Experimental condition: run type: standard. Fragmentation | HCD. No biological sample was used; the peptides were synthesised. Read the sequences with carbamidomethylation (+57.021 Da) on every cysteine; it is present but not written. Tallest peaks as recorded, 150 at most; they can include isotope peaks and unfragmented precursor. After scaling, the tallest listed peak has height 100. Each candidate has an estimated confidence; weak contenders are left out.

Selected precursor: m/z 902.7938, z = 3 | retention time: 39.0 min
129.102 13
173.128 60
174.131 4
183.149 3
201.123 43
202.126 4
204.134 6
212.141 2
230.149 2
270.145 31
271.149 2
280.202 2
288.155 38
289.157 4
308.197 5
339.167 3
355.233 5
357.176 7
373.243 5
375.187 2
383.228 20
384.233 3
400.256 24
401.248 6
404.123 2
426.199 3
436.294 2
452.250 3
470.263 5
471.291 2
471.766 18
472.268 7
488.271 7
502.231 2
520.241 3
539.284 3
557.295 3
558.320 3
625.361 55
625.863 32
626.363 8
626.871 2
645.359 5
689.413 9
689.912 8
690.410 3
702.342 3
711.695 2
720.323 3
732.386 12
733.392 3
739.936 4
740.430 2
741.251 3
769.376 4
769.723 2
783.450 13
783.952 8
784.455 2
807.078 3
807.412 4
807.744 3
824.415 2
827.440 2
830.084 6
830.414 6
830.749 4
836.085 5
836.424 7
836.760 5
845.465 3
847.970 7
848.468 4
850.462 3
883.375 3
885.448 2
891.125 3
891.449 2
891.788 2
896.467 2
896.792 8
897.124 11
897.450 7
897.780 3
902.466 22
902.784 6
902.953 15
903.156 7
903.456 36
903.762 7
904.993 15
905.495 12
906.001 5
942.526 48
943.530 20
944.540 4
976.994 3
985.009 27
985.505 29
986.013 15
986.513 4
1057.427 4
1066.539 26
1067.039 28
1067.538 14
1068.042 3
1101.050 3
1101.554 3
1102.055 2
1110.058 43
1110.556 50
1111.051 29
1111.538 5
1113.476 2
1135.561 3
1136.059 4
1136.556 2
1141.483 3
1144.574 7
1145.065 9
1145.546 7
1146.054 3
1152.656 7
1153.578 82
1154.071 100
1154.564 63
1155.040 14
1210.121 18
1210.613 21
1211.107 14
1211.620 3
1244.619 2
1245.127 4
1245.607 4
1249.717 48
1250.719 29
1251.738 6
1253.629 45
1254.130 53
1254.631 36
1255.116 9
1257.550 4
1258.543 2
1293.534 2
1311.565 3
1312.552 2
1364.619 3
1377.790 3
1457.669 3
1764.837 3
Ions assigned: 204.134 [y2]; 400.256 [y4]; 471.291 [y5]; 558.320 [y6]; 645.359 [y7]; 732.386 [y8]; 845.465 [y9]; 942.526 [y10]; 471.766 [y10^2+]; 1152.656 [y12]; 1249.717 [y13]; 625.361 [y13^2+]; 689.413 [y14^2+]; 739.936 [y15^2+]; 783.450 [y16^2+]; 847.970 [y17^2+]; 904.993 [y18^2+]; 985.009 [y19^2+]; 1066.539 [y20^2+]; 1110.058 [y21^2+]; 1153.578 [y22^2+]; 1210.121 [y23^2+]; 807.078 [y23^3+]; 1253.629 [y24^2+]; 836.085 [y24^3+]; 201.123 [b2]; 288.155 [b3]; 488.271 [b5]; 1141.483 [b10]; 1457.669 [b13]; 1764.837 [b16]; 129.102 [y1-18]; 896.467 [y18-17^2+]; 1101.050 [y21-18^2+]; 1144.574 [y22-18^2+]; 1244.619 [y24-18^2+]; 1245.127 [y24-17^2+]; 270.145 [b3-18]; 383.228 [b4-18]; 470.263 [b5-18]; 557.295 [b6-18]; 1311.565 [b12-18]; 720.323 [b13-18^2+]; 1145.546 [b22-17^2+]; 173.128 [a2]; 896.792 [parent-18^3+]; 212.141 [int(TK-18)]; 230.149 [int(TK)]; 308.197 [int(PPL)]; 375.187 [int(SLSS)]; 404.123 [int(CNE)]; 436.294 [int(KPPL)]; 174.131 [a2 iso1]; 202.126 [b2 iso1]; 271.149 [b3-18 iso1]; 289.157 [b3 iso1]; 384.233 [b4-18 iso1]; 472.268 [y10^2+ iso1]; 625.863 [y13^2+ iso1]; 626.363 [y13^2+ iso2]; 689.912 [y14^2+ iso1]; 690.410 [y14^2+ iso2]; 733.392 [y8 iso1]; 740.430 [y15^2+ iso1]; 783.952 [y16^2+ iso1]; 784.455 [y16^2+ iso2]; 807.412 [y23^3+ iso1]; 807.744 [y23^3+ iso2]; 836.424 [y24^3+ iso1]; 836.760 [y24^3+ iso2]; 848.468 [y17^2+ iso1]; 897.124 [parent-18^3+ iso1]; 905.495 [y18^2+ iso1]; 906.001 [y18^2+ iso2]; 943.530 [y10 iso1]; 944.540 [y10 iso2]; 985.505 [y19^2+ iso1]; 986.013 [y19^2+ iso2]; 986.513 [y19^2+ iso3]; 1067.039 [y20^2+ iso1]; 1067.538 [y20^2+ iso2]; 1068.042 [y20^2+ iso3]; 1101.554 [y21-18^2+ iso1]; 1102.055 [y21-18^2+ iso2]; 1110.556 [y21^2+ iso1]; 1111.051 [y21^2+ iso2]; 1146.054 [b22-17^2+ iso1]; 1154.071 [y22^2+ iso1]; 1154.564 [y22^2+ iso2]; 1210.613 [y23^2+ iso1]; 1211.107 [y23^2+ iso2]; 1250.719 [y13 iso1]; 1254.130 [y24^2+ iso1]; 1254.631 [y24^2+ iso2]
Call: SLSLSSYCNESTKPPLPLSSSAPVGK (very strong)
Chemical formula: C117H192N30O41S | Cleavages seen: 21 of 25 | Order taken from the database: S1-L2, P15-L16, P23-V24, G25-K26